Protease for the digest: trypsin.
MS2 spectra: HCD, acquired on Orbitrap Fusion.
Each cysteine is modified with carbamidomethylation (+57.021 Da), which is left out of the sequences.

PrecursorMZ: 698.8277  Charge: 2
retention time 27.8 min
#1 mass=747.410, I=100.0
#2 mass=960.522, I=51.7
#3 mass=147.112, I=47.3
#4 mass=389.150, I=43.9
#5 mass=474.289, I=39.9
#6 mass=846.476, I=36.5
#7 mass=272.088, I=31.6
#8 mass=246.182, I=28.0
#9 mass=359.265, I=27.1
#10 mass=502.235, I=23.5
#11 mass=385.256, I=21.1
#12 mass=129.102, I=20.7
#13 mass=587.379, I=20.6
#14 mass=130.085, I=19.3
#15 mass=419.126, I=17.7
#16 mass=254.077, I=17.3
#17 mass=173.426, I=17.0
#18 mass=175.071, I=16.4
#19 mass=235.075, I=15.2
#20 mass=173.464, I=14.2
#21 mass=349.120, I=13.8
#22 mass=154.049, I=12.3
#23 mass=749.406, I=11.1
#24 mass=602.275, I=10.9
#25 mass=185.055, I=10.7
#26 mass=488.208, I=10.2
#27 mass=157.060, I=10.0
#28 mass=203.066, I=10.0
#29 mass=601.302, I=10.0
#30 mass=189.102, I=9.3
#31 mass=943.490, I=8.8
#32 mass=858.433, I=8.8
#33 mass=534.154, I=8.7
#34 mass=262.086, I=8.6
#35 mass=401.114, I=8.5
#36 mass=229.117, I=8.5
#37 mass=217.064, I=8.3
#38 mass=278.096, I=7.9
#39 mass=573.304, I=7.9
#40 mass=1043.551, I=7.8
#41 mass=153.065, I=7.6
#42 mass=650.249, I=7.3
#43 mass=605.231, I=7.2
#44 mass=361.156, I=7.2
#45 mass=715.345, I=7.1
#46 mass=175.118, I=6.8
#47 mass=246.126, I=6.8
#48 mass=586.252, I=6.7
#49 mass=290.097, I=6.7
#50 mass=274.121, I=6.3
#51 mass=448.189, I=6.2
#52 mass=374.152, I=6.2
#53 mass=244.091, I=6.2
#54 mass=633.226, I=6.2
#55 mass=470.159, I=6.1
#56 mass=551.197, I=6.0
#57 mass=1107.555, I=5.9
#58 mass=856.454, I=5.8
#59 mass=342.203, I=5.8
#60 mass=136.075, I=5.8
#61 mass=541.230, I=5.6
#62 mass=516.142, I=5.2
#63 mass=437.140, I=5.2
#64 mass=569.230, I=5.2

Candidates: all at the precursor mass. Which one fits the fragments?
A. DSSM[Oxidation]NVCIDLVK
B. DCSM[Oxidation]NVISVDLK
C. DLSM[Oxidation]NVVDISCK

DSSM[Oxidation]NVCIDLVK, labeled A.

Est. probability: 99%
Annotation:
  147.112 y1
  246.182 y2
  359.265 y3
  474.289 y4
  587.379 y5
  747.410 y6
  846.476 y7
  960.522 y8
  1107.555 y9
  203.066 b2
  290.097 b3
  437.140 b4
  650.249 b6
  129.102 y1-H2O
  130.085 y1-NH3
  943.490 y8-NH3
  1043.551 y9-CH4SO
  185.055 b2-H2O
  272.088 b3-H2O
  419.126 b4-H2O
  534.154 b5-NH3
  586.252 b6-CH4SO
  633.226 b6-NH3
  175.071 a2
  217.064 internal SM[Oxidation]-H2O
  229.117 internal ID
  235.075 internal SM[Oxidation]
  246.126 internal CI-CO
  262.086 internal M[Oxidation]N
  274.121 internal CI
  342.203 internal IDL
  349.120 internal SM[Oxidation]N
  361.156 internal M[Oxidation]NV
  374.152 internal NVC
  389.150 internal CID
  448.189 internal SM[Oxidation]NV
  502.235 internal CIDL